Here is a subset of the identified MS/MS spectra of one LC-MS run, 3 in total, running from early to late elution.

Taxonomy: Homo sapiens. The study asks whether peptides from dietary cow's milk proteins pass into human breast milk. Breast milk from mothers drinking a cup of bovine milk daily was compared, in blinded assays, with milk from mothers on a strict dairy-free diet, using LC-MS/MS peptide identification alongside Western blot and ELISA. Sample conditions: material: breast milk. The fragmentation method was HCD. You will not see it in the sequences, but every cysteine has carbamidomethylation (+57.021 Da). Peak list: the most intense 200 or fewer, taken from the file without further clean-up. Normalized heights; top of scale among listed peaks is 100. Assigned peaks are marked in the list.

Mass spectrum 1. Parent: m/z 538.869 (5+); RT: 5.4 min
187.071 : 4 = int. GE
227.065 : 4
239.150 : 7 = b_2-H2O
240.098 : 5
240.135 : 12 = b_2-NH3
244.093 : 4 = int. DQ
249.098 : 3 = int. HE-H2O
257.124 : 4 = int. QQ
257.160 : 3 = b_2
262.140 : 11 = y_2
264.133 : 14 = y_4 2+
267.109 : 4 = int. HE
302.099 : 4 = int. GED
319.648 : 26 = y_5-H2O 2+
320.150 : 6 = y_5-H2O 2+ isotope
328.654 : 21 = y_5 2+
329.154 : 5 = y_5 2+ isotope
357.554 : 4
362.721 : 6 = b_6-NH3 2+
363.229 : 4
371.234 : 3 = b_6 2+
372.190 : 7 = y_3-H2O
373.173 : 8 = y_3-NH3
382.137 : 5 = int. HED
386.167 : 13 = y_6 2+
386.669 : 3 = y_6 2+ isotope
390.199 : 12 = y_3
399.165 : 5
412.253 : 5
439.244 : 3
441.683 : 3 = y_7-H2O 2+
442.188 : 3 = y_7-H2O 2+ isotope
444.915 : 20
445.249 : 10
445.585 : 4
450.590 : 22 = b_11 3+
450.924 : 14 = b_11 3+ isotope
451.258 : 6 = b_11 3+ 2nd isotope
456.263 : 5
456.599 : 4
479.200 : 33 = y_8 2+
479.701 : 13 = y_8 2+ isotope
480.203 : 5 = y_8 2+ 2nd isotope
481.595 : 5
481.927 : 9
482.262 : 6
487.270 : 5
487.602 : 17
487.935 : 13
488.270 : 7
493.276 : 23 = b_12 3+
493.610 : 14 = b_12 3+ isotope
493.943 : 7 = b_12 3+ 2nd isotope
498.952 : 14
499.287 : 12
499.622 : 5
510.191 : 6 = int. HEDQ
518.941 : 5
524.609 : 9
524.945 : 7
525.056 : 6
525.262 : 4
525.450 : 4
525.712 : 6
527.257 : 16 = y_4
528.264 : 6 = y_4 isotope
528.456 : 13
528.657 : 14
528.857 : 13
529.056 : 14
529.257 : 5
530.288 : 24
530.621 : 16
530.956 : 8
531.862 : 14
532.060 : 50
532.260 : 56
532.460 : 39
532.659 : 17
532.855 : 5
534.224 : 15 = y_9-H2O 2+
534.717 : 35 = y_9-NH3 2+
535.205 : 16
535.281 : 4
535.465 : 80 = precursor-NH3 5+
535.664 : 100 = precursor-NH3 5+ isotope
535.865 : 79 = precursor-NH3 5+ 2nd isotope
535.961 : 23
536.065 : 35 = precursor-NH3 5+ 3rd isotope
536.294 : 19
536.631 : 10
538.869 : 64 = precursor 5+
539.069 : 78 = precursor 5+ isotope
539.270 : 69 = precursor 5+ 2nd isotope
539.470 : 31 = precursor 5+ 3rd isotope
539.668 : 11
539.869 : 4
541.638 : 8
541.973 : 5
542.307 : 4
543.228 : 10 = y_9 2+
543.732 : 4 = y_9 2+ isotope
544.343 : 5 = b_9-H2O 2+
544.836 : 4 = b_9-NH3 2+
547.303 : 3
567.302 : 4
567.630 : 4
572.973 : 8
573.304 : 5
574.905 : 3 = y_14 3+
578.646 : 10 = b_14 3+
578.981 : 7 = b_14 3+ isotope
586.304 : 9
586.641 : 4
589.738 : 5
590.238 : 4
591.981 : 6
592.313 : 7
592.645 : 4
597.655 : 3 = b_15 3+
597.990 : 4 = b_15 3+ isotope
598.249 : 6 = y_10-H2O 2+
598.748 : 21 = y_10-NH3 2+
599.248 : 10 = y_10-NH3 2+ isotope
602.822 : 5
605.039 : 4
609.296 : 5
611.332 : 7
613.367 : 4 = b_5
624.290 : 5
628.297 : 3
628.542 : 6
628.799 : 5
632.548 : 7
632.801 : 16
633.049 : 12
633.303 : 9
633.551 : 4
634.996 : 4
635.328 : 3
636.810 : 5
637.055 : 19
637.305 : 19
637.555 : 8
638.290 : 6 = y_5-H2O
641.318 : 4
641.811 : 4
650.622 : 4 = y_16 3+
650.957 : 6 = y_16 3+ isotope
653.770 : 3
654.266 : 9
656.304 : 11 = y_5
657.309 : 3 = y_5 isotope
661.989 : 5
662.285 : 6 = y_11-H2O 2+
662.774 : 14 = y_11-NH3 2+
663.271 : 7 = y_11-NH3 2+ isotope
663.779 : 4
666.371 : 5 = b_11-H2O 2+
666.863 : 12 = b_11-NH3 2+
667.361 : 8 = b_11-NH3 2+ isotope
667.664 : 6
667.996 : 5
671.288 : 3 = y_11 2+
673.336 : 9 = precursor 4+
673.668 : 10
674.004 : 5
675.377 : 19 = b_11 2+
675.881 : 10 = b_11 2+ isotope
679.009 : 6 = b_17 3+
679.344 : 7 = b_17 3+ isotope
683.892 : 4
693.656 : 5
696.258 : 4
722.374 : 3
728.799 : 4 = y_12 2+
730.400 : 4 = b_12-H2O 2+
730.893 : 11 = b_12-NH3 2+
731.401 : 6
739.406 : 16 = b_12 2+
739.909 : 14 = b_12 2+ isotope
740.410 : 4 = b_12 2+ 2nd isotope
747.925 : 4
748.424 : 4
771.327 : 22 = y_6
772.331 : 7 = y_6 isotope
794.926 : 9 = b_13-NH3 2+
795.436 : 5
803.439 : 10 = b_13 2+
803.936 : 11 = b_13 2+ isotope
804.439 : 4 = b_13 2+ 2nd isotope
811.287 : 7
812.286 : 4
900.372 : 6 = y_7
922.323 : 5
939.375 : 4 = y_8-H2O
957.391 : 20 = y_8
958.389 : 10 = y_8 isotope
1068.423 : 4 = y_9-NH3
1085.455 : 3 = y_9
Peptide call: KQKVEKVKHEDQQQGEDEHQDK
Probability correct: 99%
Formula: C111H180N36O42
Intensity explained: 59%
Backbone bonds with an ion: 15 of 21
Species: Homo sapiens

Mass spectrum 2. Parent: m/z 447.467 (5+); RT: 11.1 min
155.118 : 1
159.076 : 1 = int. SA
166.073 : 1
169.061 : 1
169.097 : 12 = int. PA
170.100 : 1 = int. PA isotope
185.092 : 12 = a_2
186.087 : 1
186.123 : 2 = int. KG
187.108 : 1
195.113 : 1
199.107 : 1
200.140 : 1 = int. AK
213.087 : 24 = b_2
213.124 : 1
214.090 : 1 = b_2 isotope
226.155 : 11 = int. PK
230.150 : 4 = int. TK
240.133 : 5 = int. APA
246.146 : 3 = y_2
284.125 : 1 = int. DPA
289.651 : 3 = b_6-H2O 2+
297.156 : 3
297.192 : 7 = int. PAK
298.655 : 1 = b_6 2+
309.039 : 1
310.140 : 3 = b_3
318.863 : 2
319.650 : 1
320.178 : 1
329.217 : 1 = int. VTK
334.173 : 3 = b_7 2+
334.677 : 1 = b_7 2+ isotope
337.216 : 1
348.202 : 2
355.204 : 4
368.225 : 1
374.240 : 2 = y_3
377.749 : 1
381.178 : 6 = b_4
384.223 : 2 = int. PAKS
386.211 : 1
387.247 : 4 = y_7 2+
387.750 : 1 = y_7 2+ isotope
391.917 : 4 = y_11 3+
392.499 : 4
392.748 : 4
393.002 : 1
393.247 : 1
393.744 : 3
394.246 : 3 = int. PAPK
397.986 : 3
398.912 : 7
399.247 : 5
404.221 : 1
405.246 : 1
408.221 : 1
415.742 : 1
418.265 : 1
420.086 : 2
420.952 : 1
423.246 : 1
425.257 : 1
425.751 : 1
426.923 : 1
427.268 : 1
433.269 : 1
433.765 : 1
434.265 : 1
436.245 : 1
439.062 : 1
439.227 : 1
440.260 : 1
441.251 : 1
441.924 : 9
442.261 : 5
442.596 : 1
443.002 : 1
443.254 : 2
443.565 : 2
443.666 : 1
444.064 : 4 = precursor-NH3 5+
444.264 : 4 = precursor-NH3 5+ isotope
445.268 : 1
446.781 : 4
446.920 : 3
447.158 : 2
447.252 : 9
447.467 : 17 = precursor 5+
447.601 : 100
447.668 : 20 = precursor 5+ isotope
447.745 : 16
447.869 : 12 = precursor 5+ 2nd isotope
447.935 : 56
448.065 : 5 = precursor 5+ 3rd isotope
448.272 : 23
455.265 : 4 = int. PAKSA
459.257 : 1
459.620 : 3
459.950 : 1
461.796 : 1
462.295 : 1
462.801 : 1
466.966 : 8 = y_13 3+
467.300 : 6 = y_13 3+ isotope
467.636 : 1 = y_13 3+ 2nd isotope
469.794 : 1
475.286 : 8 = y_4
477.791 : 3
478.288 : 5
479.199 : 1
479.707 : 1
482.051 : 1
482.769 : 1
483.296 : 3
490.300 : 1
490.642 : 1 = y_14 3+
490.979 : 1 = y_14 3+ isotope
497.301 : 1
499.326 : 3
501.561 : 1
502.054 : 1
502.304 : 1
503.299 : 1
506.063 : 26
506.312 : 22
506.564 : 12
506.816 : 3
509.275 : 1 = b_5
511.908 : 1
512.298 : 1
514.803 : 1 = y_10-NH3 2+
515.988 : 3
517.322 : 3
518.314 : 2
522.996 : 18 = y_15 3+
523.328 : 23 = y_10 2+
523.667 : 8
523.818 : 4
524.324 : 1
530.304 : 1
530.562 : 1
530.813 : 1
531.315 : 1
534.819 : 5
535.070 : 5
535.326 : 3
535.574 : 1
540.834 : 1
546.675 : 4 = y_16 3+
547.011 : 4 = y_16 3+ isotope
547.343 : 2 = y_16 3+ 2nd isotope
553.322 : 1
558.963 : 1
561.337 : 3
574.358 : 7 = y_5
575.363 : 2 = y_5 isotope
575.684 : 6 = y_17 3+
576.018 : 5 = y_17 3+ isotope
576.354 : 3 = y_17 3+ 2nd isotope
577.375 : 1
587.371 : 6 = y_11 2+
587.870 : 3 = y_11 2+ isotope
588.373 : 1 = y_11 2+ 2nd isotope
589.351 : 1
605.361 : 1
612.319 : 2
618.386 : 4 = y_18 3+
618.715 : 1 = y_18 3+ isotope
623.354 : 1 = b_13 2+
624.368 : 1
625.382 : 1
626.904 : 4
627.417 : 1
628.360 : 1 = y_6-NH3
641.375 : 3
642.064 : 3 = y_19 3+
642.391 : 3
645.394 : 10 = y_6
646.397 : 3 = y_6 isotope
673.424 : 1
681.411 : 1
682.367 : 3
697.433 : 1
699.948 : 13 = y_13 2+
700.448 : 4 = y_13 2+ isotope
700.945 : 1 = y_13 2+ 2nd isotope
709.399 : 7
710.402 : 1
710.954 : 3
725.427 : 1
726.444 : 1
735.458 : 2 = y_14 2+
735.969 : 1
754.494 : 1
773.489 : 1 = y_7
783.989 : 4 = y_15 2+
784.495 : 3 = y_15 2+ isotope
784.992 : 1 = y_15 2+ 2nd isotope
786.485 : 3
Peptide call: PDPAKSAPAPKKGSKKAVTKVQ
Probability correct: 99%
Formula: C99H173N29O29
Intensity explained: 41%
Backbone bonds with an ion: 17 of 21
Species: Homo sapiens

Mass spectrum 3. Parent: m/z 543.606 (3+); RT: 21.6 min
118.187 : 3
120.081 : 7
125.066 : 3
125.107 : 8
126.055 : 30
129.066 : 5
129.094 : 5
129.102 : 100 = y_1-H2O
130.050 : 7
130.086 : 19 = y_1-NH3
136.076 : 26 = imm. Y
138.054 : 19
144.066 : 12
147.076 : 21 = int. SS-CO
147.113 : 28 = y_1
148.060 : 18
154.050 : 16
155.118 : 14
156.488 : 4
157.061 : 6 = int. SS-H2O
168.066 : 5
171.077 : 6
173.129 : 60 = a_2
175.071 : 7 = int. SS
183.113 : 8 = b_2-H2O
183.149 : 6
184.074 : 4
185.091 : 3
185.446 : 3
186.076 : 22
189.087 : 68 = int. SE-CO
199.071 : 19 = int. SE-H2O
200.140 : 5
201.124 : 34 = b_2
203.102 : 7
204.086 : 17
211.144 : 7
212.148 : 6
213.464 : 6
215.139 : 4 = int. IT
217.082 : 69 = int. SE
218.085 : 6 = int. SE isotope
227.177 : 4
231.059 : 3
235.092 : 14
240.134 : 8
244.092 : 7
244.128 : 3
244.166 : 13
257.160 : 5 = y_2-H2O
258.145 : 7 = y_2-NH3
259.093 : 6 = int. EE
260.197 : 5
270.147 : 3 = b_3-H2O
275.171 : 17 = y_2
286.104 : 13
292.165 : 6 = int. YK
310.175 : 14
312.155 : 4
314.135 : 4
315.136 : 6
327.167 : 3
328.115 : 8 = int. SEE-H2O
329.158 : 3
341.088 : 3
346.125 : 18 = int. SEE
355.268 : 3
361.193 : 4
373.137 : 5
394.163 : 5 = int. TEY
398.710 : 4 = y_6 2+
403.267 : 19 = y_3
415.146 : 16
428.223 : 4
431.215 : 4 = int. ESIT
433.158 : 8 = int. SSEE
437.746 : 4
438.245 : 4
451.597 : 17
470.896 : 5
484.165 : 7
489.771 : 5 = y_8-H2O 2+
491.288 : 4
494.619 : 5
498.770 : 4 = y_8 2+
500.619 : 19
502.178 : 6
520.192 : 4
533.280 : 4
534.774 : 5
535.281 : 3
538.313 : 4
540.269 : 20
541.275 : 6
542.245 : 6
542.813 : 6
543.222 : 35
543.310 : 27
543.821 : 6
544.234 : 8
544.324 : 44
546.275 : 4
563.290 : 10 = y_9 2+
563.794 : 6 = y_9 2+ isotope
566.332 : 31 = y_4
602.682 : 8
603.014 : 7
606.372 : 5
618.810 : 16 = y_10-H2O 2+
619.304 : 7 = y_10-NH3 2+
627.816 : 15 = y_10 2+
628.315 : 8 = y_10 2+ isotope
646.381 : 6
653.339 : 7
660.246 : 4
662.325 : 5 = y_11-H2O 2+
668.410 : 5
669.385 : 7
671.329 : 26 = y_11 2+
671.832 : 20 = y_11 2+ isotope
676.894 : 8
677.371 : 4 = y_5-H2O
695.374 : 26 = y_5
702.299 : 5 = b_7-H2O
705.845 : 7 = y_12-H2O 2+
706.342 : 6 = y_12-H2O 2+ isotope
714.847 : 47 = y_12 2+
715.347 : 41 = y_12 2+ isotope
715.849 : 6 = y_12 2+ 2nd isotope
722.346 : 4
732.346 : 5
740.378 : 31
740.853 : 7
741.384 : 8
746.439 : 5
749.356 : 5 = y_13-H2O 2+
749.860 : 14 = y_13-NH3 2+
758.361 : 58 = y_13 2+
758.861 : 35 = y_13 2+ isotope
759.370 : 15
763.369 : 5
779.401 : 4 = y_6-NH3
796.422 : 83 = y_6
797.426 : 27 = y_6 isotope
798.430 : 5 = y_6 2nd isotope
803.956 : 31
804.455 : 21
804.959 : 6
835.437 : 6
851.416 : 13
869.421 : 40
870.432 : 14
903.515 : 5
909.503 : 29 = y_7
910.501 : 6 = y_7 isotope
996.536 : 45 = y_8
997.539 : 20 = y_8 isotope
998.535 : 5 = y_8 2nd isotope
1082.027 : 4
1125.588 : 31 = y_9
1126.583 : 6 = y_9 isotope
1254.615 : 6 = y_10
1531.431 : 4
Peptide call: LSSSEESITEYKQK
Probability correct: 99%
Formula: C69H113N17O28
Intensity explained: 58%
Backbone bonds with an ion: 13 of 13
Species: Homo sapiens